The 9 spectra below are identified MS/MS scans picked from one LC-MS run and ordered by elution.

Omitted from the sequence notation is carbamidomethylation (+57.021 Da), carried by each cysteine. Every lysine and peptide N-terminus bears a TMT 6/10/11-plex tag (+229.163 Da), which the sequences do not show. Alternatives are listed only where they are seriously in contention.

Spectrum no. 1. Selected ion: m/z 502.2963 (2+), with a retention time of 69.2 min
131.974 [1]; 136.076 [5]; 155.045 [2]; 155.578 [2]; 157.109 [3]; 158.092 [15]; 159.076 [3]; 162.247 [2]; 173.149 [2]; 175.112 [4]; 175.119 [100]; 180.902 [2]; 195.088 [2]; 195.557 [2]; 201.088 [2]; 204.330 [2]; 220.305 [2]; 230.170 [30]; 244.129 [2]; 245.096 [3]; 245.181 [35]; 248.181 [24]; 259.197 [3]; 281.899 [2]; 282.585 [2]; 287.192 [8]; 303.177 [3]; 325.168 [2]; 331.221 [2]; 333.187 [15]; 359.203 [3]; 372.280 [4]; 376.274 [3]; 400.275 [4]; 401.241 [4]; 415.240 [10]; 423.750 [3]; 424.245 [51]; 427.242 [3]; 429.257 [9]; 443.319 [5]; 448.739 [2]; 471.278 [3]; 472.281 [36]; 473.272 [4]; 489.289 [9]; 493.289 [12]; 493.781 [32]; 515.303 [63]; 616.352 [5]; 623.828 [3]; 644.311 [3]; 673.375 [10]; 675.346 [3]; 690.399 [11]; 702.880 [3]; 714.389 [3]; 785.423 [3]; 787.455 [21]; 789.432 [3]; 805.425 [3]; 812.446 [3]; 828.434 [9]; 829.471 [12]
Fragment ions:
y1 175.119
b3 515.303
prec-NH3++ 493.781
tag ion 230.170
y1-NH3 158.092
prec-H2O++ 493.289
b6 829.471
b5 673.375
b6++ 415.240
y4 489.289
b1 287.192
b4 616.352
b2 400.275
a2 372.280
b6-NH3 812.446
a1 259.197
y4-H2O 471.278
y6++ 359.203
internal TG 159.076
y1-H2O 157.109
y2 331.221
Candidate: GLDTGRR [90%]
Monoisotopic mass: 1002.5773 Da
Precursor error: +0.7 ppm

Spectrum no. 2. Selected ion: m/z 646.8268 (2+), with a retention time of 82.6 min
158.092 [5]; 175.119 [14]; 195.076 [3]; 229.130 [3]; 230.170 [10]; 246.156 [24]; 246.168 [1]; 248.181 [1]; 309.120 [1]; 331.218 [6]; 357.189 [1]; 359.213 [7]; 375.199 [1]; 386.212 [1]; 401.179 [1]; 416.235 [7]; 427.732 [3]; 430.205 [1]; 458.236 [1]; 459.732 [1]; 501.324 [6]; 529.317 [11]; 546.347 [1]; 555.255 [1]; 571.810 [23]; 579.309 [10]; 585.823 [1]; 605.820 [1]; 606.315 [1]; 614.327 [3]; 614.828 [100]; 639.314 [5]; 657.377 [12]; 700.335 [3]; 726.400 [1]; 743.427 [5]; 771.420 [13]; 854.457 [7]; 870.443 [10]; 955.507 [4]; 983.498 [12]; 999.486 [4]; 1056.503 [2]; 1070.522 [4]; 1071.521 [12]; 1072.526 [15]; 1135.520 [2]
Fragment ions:
prec-CH4SO++ 614.828
y2 246.156
y1 175.119
b5 771.420
b7-CH4SO 983.498
b4 657.377
b3 529.317
tag ion 230.170
y8-CH4SO 870.443
b1 359.213
b2 416.235
b6-CH4SO 854.457
a1 331.218
a3 501.324
a5 743.427
y1-NH3 158.092
y2-NH3 229.130
y6-CH4SO 700.335
y3-H2O 357.189
y3 375.199
y4-CH4SO 458.236
y7-H2O++ 430.205
Candidate: EGLQNM[Oxidation]EAR [99%]
Monoisotopic mass: 1291.6393 Da
Precursor error: -0.2 ppm

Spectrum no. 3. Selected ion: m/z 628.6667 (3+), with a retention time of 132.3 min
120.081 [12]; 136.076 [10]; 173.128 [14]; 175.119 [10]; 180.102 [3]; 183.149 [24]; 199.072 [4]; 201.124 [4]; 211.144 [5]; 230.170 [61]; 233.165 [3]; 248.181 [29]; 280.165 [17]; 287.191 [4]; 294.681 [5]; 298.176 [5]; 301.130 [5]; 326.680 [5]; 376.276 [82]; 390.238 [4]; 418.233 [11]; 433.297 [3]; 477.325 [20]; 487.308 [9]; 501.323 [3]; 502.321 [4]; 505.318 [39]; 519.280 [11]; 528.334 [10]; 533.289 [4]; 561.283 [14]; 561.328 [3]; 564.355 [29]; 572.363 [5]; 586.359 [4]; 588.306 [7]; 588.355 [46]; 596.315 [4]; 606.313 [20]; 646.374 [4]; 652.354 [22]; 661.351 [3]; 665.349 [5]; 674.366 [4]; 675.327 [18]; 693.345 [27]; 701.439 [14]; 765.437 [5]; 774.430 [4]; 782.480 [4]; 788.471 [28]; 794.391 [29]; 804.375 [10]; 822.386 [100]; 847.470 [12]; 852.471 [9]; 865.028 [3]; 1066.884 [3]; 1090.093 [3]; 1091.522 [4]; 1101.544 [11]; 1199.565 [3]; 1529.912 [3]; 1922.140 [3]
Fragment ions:
b6 822.386
y1 376.276
tag ion 230.170
y3-CH4SO 588.355
y2 505.318
a6 794.391
y5-CH4SO 788.471
b5 693.345
internal PI-CO 183.149
y3 652.354
b4 606.313
internal PIS-H2O 280.165
y4-CH4SO 701.439
internal IS-CO 173.128
b3 519.280
b2 418.233
b9-H2O 1101.544
b6-H2O 804.375
y5 852.471
y2-H2O 487.308
b4-H2O 588.306
internal PIS 298.176
a5 665.349
y3-CH4SO++ 294.681
internal PI 211.144
y4 765.437
y3++ 326.680
a2 390.238
internal IS 201.124
b1 287.191
Candidate: GMTSSEPISIM[Oxidation]EK [99%]
Monoisotopic mass: 1882.9786 Da
Precursor error: -0.2 ppm

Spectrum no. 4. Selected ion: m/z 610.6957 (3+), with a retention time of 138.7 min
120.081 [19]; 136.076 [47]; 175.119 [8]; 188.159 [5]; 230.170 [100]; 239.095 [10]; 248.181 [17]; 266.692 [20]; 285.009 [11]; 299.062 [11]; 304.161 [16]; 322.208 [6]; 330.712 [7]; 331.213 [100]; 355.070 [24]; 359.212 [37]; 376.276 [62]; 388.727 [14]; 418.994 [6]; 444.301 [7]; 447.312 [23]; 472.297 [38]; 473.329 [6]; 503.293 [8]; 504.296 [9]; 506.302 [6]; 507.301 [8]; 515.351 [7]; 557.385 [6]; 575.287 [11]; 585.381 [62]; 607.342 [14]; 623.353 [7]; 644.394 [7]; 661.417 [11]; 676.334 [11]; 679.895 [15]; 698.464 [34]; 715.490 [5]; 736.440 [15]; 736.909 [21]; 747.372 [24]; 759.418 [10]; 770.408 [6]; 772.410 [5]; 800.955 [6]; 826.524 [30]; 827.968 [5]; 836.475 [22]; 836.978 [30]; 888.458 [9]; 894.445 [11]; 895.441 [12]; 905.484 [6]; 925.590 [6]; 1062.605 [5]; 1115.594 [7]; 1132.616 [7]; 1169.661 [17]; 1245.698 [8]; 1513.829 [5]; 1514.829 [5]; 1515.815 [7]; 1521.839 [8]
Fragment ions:
tag ion 230.170
y3++ 331.213
b3 585.381
y1 376.276
b2 472.297
b1 359.212
b4 698.464
b5 826.524
y2++ 266.692
b8 1169.661
y9++ 679.895
y10++ 736.440
y4++ 388.727
y3 661.417
y4-NH3 759.418
y5-NH3 888.458
y8 1245.698
a2 444.301
y7 1132.616
y3-NH3 644.394
y2-NH3 515.351
y7-NH3 1115.594
y8++ 623.353
y5 905.484
y3-H2O++ 322.208
b6 925.590
a3 557.385
Candidate: EILLQVEDERK [99%]
Monoisotopic mass: 1829.0664 Da
Precursor error: -0.6 ppm

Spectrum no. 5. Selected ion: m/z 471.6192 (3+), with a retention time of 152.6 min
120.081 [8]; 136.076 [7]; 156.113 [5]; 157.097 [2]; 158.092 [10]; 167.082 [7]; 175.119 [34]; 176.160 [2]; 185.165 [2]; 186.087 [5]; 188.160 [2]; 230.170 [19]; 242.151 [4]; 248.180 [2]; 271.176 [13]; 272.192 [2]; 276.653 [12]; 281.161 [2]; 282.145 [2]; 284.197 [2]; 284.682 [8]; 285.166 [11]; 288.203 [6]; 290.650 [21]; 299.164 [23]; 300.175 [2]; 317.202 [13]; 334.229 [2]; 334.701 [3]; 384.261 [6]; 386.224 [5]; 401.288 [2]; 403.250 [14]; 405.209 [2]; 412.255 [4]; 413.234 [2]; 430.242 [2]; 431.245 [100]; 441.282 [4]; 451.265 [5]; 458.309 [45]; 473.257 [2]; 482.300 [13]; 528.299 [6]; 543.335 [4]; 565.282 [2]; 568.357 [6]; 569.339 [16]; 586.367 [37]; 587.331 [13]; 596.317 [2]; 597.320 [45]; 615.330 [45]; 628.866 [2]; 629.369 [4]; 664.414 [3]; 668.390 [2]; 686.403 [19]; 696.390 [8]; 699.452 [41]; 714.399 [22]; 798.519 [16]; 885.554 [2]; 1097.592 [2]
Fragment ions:
b2 431.245
b4 615.330
b4-H2O 597.320
y4 458.309
y6 699.452
y5 586.367
y1 175.119
b5 714.399
tag ion 230.170
a5 686.403
y5-NH3 569.339
y7 798.519
a2 403.250
y2-NH3 271.176
a4 587.331
b1 317.202
y1-NH3 158.092
b5-H2O 696.390
y3-NH3 384.261
y2 288.203
b3 528.299
internal QG 186.087
internal LQGL 412.255
internal LQ 242.151
y4-NH3 441.282
y3 401.288
b2-H2O 413.234
internal GLL 284.197
y8 885.554
Candidate: SNPSVLQGLLR [99%]
Monoisotopic mass: 1411.8350 Da
Precursor error: +0.5 ppm

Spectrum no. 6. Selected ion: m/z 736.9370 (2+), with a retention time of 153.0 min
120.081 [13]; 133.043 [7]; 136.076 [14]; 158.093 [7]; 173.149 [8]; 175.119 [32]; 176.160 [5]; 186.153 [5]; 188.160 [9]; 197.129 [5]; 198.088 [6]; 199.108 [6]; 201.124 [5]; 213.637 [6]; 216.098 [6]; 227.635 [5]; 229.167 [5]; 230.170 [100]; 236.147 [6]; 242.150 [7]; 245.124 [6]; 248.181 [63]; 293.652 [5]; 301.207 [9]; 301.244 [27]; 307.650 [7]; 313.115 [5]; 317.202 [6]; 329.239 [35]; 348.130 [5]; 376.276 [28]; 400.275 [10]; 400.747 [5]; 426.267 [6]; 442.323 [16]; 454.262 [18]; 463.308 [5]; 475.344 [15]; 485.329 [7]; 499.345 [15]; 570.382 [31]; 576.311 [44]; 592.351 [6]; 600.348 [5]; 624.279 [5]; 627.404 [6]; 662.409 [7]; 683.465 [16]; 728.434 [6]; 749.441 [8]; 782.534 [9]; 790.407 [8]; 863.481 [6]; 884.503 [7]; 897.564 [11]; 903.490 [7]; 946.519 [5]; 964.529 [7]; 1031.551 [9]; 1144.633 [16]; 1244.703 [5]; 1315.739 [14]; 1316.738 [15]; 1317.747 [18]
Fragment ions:
tag ion 230.170
y5 576.311
b1 329.239
y1 175.119
b3 570.382
a1 301.244
y10 1144.633
b2 442.323
b4 683.465
b6 897.564
b5 782.534
y9 1031.551
y7 790.407
y8 903.490
y1-NH3 158.093
y2-NH3 245.124
Candidate: VLQIVDNTVSR [99%]
Monoisotopic mass: 1471.8561 Da
Precursor error: +2.2 ppm

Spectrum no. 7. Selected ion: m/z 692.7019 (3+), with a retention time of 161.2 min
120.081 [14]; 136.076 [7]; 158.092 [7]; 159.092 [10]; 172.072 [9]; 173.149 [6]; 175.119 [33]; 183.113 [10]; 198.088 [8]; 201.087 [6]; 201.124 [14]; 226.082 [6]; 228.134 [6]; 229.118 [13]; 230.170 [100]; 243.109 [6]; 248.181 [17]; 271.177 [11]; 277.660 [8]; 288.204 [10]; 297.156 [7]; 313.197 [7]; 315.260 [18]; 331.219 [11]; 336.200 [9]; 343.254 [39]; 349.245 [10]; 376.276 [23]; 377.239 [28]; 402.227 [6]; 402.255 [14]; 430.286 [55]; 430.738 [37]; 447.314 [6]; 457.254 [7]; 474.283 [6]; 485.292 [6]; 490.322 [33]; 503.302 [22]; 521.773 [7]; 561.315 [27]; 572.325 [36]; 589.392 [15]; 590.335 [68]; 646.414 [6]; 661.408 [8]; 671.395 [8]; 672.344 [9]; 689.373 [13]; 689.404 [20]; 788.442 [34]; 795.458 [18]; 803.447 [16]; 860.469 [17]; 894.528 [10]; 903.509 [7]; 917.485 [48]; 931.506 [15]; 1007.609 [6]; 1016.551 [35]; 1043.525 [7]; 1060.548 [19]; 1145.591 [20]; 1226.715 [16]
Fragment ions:
tag ion 230.170
b4 590.335
y7 917.485
b4-H2O 572.325
y8 1016.551
y6 788.442
y1 175.119
y4 561.315
b3 503.302
b5 689.404
y9 1145.591
b9 1060.548
b7 860.469
b6 803.447
b8 931.506
internal EV-CO 201.124
b2 402.255
internal EV 229.118
y5 689.373
b1 331.219
y2-NH3 271.177
y2 288.204
Imm-W 159.092
y5-NH3 672.344
internal NG 172.072
a5 661.408
b5-H2O 671.395
y3-NH3 457.254
y1-NH3 158.092
a8 903.509
b9-NH3 1043.525
y3 474.283
internal NGA 243.109
b3-H2O 485.292
internal VQ 228.134
internal AE 201.087
Candidate: TATSVNGAEVEVQSWLR [99%]
Monoisotopic mass: 2075.0850 Da
Precursor error: -0.6 ppm
Likely interfering peptide: FLVGFTNK, 2+, precursor 692.42. Ions: y1 376.276, b2 490.322, b3 589.392, b4 646.414, y5 795.458, b6 894.528, y7 1007.609

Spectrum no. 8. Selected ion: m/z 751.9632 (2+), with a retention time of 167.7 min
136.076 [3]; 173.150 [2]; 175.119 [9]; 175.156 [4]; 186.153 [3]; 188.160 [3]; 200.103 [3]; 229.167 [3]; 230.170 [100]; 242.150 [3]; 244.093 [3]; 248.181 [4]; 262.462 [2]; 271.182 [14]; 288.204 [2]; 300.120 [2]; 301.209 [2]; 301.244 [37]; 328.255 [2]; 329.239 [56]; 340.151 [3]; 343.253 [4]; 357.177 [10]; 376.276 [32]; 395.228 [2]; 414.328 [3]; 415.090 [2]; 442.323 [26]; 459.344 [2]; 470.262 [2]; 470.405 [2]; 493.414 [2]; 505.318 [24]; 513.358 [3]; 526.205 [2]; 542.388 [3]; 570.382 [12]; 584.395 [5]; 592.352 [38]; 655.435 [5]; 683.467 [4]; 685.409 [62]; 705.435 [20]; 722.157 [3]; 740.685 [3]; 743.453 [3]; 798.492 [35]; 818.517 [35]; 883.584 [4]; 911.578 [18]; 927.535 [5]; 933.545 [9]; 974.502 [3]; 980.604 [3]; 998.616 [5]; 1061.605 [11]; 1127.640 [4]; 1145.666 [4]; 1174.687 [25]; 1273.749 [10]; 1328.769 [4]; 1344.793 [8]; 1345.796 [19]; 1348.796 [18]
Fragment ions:
tag ion 230.170
b4 685.409
b1 329.239
y3 592.352
a1 301.244
y5 818.517
b5 798.492
y1 376.276
b2 442.323
y8 1174.687
y2 505.318
y4 705.435
b6 911.578
b3 570.382
y7 1061.605
internal LQD 357.177
y6 933.545
b7 998.616
a6 883.584
internal LQ 242.150
b7-H2O 980.604
a2 414.328
prec-NH3++ 743.453
internal QD 244.093
a3 542.388
internal LQDL 470.262
Candidate: VLQDLLSEK [99%]
Monoisotopic mass: 1501.9121 Da
Precursor error: -0.2 ppm

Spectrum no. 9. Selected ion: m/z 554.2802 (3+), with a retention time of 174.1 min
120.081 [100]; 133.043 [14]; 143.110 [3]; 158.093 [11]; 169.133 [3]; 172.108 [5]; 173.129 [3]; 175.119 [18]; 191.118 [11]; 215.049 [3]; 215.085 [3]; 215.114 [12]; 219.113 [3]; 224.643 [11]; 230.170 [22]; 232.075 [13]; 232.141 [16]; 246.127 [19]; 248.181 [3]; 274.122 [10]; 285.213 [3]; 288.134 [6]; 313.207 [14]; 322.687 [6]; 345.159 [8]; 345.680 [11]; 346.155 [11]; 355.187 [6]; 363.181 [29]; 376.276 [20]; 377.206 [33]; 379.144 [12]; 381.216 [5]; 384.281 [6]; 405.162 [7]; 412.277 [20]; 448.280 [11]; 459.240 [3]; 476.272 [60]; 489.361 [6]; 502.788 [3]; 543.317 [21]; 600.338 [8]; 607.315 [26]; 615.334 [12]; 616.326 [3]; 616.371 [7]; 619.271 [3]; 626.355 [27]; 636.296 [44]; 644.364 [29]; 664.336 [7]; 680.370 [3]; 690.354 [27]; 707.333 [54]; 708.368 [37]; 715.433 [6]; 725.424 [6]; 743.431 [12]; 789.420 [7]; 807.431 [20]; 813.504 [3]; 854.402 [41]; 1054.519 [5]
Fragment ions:
Imm-F 120.081
b2 476.272
y6 707.333
y5 636.296
y7 854.402
b4 708.368
b1 377.206
y3 363.181
b4-CH4SO 644.364
b4-H2O 690.354
b3 607.315
tag ion 230.170
b3-CH4SO 543.317
b2-CH4SO 412.277
b5 807.431
internal CL-CO 246.127
y1 175.119
y2 232.141
Imm-C(cam) 133.043
internal AC 232.075
internal FAC 379.144
y2-NH3 215.114
b5-CH4SO 743.431
a2 448.280
internal FA-CO 191.118
y1-NH3 158.093
y3-NH3 346.155
internal CL 274.122
internal ACL 345.159
internal CLM 405.162
b5-H2O 789.420
y9 1054.519
y4-NH3 459.240
internal FA 219.113
y5-NH3 619.271
a4 680.370
Candidate: M[Oxidation]VMTVFACLMGR [98%]
Monoisotopic mass: 1659.8172 Da
Precursor error: +1.0 ppm

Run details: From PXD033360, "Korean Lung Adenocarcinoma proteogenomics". Organism(s): Homo sapiens. Recorded for this sample: material: lung tissue; clinical group: never-smoker lung adenocarcinoma without EGFR or ALK alteration; extract: tryptic peptides, high-pH reversed-phase fraction, global proteome; fraction: 11. Protease for the digest: trypsin. Acquisition details: instrument Q Exactive, fragmentation HCD.